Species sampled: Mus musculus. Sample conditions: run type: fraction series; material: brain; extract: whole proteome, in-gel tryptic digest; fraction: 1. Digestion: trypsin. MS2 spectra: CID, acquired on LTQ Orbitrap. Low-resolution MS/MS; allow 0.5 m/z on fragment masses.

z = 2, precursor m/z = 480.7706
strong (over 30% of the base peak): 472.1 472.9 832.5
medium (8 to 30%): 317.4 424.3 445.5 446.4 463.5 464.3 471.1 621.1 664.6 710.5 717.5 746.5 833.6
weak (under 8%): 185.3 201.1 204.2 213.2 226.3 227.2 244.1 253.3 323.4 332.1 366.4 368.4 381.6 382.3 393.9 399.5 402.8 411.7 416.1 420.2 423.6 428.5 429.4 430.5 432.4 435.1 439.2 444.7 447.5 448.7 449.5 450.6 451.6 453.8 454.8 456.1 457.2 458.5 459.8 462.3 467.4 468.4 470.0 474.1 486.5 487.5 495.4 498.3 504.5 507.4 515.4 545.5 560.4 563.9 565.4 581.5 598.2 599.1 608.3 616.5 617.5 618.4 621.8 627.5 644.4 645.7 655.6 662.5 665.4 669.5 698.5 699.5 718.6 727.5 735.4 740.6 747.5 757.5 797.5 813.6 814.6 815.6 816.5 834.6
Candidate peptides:
1. KDTAVELGK (prob. 99%)
Formula: C41H73N11O15
Monoisotopic mass: 959.5288 Da
Precursor error: -2.2 ppm
Explained intensity: 35%
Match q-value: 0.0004
Protein's organism: Mus musculus
Precursor neutral mass: 959.527 Da
Order not fixed by the main ion series: T3-A4, G8-K9
What each peak is: {"y2+": 204.2, "b2-NH3+": 227.2, "b2+": 244.1, "y3+ or a3+": 317.4, "y4+": 446.4, "y4+ isotope": 447.5, "prec-H2O++": 472.1, "b5+": 515.4, "y5+": 545.5, "b6+": 644.4, "y7-H2O+": 699.5, "y7+": 717.5, "y7+ isotope": 718.6, "b7+": 757.5, "y8+": 832.5, "y8+ isotope": 833.6}